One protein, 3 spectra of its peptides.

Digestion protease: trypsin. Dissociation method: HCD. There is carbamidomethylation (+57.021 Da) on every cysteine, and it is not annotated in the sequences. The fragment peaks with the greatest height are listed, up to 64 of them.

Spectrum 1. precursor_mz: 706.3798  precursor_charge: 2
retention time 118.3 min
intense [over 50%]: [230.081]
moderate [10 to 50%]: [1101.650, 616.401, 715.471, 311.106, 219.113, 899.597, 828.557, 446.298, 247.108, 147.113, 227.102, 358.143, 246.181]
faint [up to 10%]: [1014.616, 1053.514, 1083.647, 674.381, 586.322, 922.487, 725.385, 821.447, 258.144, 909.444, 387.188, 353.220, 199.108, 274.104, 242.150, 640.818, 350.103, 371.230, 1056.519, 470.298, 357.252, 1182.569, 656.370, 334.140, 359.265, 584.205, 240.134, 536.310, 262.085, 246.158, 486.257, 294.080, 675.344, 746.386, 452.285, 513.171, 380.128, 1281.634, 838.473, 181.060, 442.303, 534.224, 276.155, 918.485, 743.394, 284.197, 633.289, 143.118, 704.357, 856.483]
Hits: {"YM(+15.99)SDALVGLSLVK": "secure, 99%"}
Peak identities: y_1 at 147.11, y_2 at 246.18, y_3 at 359.27, y_4 at 446.30, y_6 at 616.40, y_7 at 715.47, y_8 at 828.56, y_9 at 899.60, y_10 at 1014.62, y_11 at 1101.65, b_2 at 311.11, b_4 at 513.17, b_5 at 584.21, y_11-18 at 1083.65, b_2-64 at 247.11, b_3-64 at 334.14, b_3-18 at 380.13, b_6-64 at 633.29, parent-64^2 at 674.38, internal GLS-18 at 240.13, internal GLS at 258.14, internal SDA at 274.10, internal ALV at 284.20, internal M(+15.99)SD at 350.10, internal GLSL at 371.23, internal SDAL at 387.19

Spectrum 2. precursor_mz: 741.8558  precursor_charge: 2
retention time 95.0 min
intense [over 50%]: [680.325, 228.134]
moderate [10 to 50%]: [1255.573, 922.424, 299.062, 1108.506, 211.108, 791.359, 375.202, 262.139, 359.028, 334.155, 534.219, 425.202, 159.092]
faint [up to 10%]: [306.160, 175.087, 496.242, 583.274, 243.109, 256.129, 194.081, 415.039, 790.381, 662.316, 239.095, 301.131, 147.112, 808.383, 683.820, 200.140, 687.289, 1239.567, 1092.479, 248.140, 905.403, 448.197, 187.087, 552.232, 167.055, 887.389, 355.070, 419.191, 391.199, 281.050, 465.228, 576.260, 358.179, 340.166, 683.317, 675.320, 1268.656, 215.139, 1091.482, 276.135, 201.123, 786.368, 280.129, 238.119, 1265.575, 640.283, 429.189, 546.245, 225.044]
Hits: {"VQFWNQPSAYDK": "secure, 99%"}
Peak identities: y_1 at 147.11, y_2 at 262.14, y_3 at 425.20, y_4 at 496.24, y_5 at 583.27, y_6 at 680.33, y_7 at 808.38, y_8 at 922.42, y_9 at 1108.51, y_10 at 1255.57, b_2 at 228.13, b_3 at 375.20, b_5 at 675.32, y_6-18 at 662.32, y_7-17 at 791.36, y_8-17 at 905.40, y_9-17 at 1091.48, y_9-17^2 at 546.25, y_11-18^2 at 683.32, b_2-17 at 211.11, b_3-17 at 358.18, a_2 at 200.14, internal PSA-18 at 238.12, internal NQ at 243.11, internal QF-28 at 248.14, internal PSA at 256.13, internal QF at 276.14, internal WN at 301.13, internal FW-28 at 306.16, internal FW at 334.16, internal PSAY at 419.19, internal WNQ at 429.19, internal FWN at 448.20, internal PSAYD at 534.22, internal QFWN at 576.26, immonium W at 159.09

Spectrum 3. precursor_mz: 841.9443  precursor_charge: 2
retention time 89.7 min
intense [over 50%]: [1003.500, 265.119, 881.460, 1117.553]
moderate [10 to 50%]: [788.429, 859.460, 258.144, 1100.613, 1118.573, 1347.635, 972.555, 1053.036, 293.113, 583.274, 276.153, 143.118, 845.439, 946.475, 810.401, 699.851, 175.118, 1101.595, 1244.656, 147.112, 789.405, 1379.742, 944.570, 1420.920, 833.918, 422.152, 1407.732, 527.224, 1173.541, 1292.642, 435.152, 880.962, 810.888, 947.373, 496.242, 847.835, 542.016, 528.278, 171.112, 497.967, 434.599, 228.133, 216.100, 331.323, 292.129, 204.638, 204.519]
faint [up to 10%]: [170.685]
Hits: {"IREEIFALQSGYEK": "secure, 99%"}
Peak identities: y_1 at 147.11, y_2 at 276.15, y_4 at 496.24, y_5 at 583.27, b_4 at 528.28, b_6 at 788.43, b_7 at 859.46, b_8 at 972.56, b_9 at 1100.61, b_11 at 1244.66, b_12 at 1407.73, y_2-18 at 258.14

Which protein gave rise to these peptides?
Uncharacterized protein (B9G79_07445, A0A1Z3N7K0, Bdellovibrio bacteriovorus).

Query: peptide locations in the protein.
VQFWNQPSAYDK (25-36), YMSDALVGLSLVK (45-57), IREEIFALQSGYEK (305-318).

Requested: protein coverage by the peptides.
Sequence coverage: 39/352 residues, 11%.